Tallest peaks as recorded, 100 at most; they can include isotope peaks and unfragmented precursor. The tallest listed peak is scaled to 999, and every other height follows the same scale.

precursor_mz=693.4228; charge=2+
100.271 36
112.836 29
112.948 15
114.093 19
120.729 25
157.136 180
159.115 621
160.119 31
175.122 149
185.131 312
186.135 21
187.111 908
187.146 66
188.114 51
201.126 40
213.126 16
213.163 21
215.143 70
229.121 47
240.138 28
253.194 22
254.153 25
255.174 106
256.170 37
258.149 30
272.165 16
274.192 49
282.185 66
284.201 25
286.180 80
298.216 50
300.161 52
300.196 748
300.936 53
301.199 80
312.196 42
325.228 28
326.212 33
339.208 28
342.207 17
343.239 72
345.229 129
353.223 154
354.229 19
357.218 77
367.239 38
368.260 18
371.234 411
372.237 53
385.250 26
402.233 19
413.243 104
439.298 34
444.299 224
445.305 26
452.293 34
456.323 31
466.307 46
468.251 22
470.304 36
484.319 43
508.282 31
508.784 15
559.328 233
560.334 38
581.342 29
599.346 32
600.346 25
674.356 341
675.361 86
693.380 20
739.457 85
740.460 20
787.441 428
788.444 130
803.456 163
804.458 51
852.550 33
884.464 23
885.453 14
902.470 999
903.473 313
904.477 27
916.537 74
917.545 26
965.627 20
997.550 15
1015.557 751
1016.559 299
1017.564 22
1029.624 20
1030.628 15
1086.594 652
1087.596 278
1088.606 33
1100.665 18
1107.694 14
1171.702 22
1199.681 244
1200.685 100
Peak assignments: y_1 (175.12), y_2 (274.19), y_7 (803.46), y_7^2+ (402.23), y_8 (916.54), y_9 (1029.62), y_10 (1100.67), y_11 (1171.70), b_2 (215.14), b_3 (286.18), b_4 (357.22), b_5 (470.30), y_7-CH4SO (739.46), y_9-CH4SO (965.63), b_4-H2O (339.21), b_5-H2O (452.29), a_2 (187.15), y_7-CH4SO iso1 (740.46), y_7 iso1 (804.46), y_8 iso1 (917.55), y_9 iso1 (1030.63)
Best hit: TLAAILPAM[Oxidation]LTVR
Match probability: 90%
Modified residues: oxidation on M9
Elemental formula: C62H112N16O17S
Mass error: +14.3 ppm
Intensity explained: 10%
Cleavages seen: 7 of 12
Residues whose order the peaks leave open: T1-L2, P7-T11
Likely co-fragmented peptide: SVLALDLDDVAVR/2 at m/z 693.39, with b_2 (187.11), b_3 (300.20), y_3 (345.23), b_4 (371.23), y_4 (444.30), b_5 (484.32), y_5 (559.33), b_6 (599.35), y_6 (674.36), y_7 (787.44), y_8 (902.47), y_9 (1015.56), y_10 (1086.59), y_11 (1199.68)

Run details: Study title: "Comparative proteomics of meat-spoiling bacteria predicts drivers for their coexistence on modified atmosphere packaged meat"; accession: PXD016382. Conditions of this sample: material: bacterial cells; medium: meat simulation medium; time: exponential growth phase. enzyme=trypsin. MS instrument: Q Exactive HF-X | fragmentation: HCD.